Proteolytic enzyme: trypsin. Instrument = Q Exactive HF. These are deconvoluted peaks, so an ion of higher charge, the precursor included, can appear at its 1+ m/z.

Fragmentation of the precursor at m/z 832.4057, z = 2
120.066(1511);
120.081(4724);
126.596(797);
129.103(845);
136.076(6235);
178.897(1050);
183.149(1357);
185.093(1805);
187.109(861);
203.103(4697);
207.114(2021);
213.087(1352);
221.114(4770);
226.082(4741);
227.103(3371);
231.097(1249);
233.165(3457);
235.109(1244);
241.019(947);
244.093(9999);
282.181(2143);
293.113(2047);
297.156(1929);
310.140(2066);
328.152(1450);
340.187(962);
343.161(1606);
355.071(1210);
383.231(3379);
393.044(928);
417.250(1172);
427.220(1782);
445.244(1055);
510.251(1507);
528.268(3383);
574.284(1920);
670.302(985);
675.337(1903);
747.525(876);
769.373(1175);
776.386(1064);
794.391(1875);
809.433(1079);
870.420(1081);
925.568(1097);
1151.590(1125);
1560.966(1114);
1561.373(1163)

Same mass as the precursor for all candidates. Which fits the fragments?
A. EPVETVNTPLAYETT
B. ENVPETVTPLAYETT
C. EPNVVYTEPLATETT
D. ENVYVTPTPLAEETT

Choice B (ENVPETVTPLAYETT).

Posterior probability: 0.99
Fragment matches: 120.066 (y1+); 221.114 (y2+); 794.391 (y7+); 244.093 (b2+); 343.161 (b3+); 670.302 (b6+); 769.373 (b7+); 870.420 (b8+); 1151.590 (b11+); 203.103 (y2-H2O+); 776.386 (y7-H2O+); 226.082 (b2-H2O+); 207.114 (internal AY-CO); 213.087 (internal ET-H2O); 227.103 (internal PE); 231.097 (internal ET); 235.109 (internal AY); 282.181 (internal PLA); 293.113 (internal YE); 310.140 (internal PET-H2O); 328.152 (internal PET); 383.231 (internal TPLA); 427.220 (internal VPET); 445.244 (internal PLAY); 528.268 (internal PETVT); 574.284 (internal PLAYE); 675.337 (internal PLAYET); 136.076 (immonium Y)